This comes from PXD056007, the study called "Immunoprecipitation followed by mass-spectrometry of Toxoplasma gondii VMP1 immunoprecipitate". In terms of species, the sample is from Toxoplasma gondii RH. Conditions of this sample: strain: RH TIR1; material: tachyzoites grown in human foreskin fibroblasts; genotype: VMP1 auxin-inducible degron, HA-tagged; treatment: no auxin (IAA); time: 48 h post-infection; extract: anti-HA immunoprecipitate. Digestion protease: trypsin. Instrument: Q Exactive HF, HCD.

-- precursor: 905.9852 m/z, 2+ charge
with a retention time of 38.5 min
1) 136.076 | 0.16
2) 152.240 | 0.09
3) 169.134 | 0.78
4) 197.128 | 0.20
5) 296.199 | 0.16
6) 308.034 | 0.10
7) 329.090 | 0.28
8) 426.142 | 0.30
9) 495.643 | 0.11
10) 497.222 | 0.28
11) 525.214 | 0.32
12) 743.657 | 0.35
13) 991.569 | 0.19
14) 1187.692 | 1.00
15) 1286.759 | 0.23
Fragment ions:
1187.692 → y10+
169.134 → int(PV-CO)
525.214 → b5+
426.142 → b4+
329.090 → b3+
497.222 → a5+
1286.759 → y11+
197.128 → int(PV)
991.569 → y8+
296.199 → int(PVV)
Candidates: {"C[Carbamidomethyl]GQ[Ammonia-loss]PVVPVPVIQEIHR": "40%"}